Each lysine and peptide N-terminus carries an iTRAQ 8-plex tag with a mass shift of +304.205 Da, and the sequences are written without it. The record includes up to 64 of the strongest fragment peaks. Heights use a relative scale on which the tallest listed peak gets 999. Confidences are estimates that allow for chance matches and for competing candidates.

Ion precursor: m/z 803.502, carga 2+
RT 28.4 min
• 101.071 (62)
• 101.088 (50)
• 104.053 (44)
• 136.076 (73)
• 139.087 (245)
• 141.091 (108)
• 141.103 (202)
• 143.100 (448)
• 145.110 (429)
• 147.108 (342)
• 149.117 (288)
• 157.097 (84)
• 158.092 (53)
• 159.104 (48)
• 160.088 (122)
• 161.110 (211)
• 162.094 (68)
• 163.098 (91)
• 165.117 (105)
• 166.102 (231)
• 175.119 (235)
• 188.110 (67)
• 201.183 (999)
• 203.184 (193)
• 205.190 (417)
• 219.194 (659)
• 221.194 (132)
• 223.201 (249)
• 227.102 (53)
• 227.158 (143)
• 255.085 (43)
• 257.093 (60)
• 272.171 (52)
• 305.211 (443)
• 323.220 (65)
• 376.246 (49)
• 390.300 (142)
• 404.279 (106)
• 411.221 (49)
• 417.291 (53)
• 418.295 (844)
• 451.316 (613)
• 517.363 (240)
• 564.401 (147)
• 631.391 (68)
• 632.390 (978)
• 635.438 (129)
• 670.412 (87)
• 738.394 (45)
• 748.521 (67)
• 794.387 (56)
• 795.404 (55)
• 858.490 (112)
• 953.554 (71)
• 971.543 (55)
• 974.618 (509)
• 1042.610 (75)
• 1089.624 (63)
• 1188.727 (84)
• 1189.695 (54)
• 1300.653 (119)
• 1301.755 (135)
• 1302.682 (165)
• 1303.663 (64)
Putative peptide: IVDPEIALK
Posterior probability: 99%
Modified residues: only the fixed ones | Theoretical neutral mass: 1604.9963 Da | Share of listed intensity explained: 36% | Cleavages seen: 7 of 8 | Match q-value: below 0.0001
Ion assignments:
• 101.071 (62) [unassigned]
• 101.088 (50) [unassigned]
• 104.053 (44) [unassigned]
• 136.076 (73) [unassigned]
• 139.087 (245) [unassigned]
• 141.091 (108) [unassigned]
• 141.103 (202) [unassigned]
• 143.100 (448) [unassigned]
• 145.110 (429) [unassigned]
• 147.108 (342) [unassigned]
• 149.117 (288) [unassigned]
• 157.097 (84) [unassigned]
• 158.092 (53) [unassigned]
• 159.104 (48) [unassigned]
• 160.088 (122) [unassigned]
• 161.110 (211) [unassigned]
• 162.094 (68) [unassigned]
• 163.098 (91) [unassigned]
• 165.117 (105) [unassigned]
• 166.102 (231) [unassigned]
• 175.119 (235) [unassigned]
• 188.110 (67) [unassigned]
• 201.183 (999) [unassigned]
• 203.184 (193) [unassigned]
• 205.190 (417) [unassigned]
• 219.194 (659) [unassigned]
• 221.194 (132) [unassigned]
• 223.201 (249) [unassigned]
• 227.102 (53) [unassigned]
• 227.158 (143) [unassigned]
• 255.085 (43) [unassigned]
• 257.093 (60) [unassigned]
• 272.171 (52) [unassigned]
• 305.211 (443) [cleaved tag]
• 323.220 (65) [unassigned]
• 376.246 (49) [unassigned]
• 390.300 (142) [a1]
• 404.279 (106) [unassigned]
• 411.221 (49) [int. PEIA]
• 417.291 (53) [unassigned]
• 418.295 (844) [b1]
• 451.316 (613) [y1]
• 517.363 (240) [b2]
• 564.401 (147) [y2]
• 631.391 (68) [unassigned]
• 632.390 (978) [b3]
• 635.438 (129) [y3]
• 670.412 (87) [unassigned]
• 738.394 (45) [unassigned]
• 748.521 (67) [y4]
• 794.387 (56) [unassigned]
• 795.404 (55) [unassigned]
• 858.490 (112) [b5]
• 953.554 (71) [b6-H2O]
• 971.543 (55) [unassigned]
• 974.618 (509) [y6]
• 1042.610 (75) [b7]
• 1089.624 (63) [unassigned]
• 1188.727 (84) [y8]
• 1189.695 (54) [unassigned]
• 1300.653 (119) [unassigned]
• 1301.755 (135) [unassigned]
• 1302.682 (165) [unassigned]
• 1303.663 (64) [unassigned]

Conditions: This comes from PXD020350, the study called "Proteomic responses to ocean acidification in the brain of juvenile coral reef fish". Source species: Acanthochromis polyacanthus. Recorded for this sample: material: whole brain; time: juvenile, 5 weeks old; extract: protein, tryptic peptides, SCX fractionated; mixed channels: control and elevated CO2 (short-term, long-term, inter-generational) for sensitive and tolerant parental phenotypes. Proteolysis was carried out with trypsin. Instrument of acquisition: Q Exactive HF.